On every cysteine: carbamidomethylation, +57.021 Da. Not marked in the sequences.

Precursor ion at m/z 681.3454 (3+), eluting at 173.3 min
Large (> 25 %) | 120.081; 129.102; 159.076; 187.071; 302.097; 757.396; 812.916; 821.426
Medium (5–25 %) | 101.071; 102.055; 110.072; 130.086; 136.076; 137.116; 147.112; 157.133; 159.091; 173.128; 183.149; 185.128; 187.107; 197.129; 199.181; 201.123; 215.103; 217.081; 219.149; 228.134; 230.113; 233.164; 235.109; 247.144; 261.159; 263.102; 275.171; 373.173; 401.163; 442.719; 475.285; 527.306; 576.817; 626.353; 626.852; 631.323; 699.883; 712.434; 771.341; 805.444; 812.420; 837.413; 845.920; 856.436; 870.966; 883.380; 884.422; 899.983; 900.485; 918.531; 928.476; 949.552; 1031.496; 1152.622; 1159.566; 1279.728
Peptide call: DADVQN[Deamidated]FVSFISKDSIQK
Probability: 0.95
Chemical formula: C90H140N22O32
Bonds covered: 12 of 17
From protein: Enoyl-CoA delta isomerase 1, mitochondrial (ECI1, P42126)
Position in protein: 271-288
Taxon: Homo sapiens
Observed mass: 2041.014 Da
Stretches of unproven order: D1-A2, S9-F10, S12-D14, S15-I16
Fragment matches:
147.112	y1
275.171	y2
475.285	y4
805.444	y7
918.531	y8
1152.622	y10
576.817	y10++
626.353	y11++
699.883	y12++
757.396	y13++
821.426	y14++
870.966	y15++
928.476	y16++
187.071	b2
302.097	b3
401.163	b4
884.422	b16++
129.102	y1-H2O
130.086	y1-NH3
812.420	y14-H2O++
812.916	y14-NH3++
159.076	a2
373.173	a4
173.128	int. IS-CO
187.107	int. VS
201.123	int. IS
215.103	int. DV
219.149	int. FV-CO
228.134	int. VQ
233.164	int. FI-CO
235.109	int. SF
247.144	int. FV
261.159	int. FI
263.102	int. N[Deamidated]F
101.071	imm Q
120.081	imm F
626.852	y11++ M+1

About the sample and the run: Species sampled: Homo sapiens. Recorded for this sample: material: prostate tissue (FFPE radical prostatectomy); extract: whole cell protein extract, SAX fractionated; method: Super-SILAC spike-in reference, Q Exactive. The sample was digested using trypsin. Peptides were fragmented with HCD.